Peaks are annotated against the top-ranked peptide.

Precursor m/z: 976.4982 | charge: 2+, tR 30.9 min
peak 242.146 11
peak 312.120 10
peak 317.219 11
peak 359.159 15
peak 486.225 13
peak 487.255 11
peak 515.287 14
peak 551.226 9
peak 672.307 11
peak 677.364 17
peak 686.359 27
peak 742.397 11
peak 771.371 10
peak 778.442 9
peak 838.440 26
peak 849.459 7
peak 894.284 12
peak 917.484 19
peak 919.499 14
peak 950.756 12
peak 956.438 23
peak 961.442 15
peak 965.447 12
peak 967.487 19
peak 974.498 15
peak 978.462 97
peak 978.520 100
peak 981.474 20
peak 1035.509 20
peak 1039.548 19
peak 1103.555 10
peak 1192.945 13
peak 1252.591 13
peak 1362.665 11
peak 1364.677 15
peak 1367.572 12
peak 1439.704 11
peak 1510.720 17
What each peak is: 317.219 y3+, 917.484 y8+, 1103.555 y10+, 1362.665 y13+, 677.364 b6+, 849.459 b8+, 1035.509 b10+, 967.487 precursor-H2O++
Best match: KSQVFSTAADNQMQVGIK (90%)
Mods: none
Theoretical neutral mass: 1950.9833 Da
Explained intensity: 16%
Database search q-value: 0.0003
Precursor neutral mass: 1950.982 Da

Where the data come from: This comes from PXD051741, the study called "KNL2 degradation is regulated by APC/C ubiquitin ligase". This one is from Arabidopsis thaliana. Digestion enzyme: trypsin. The mass spectrometer was maXis.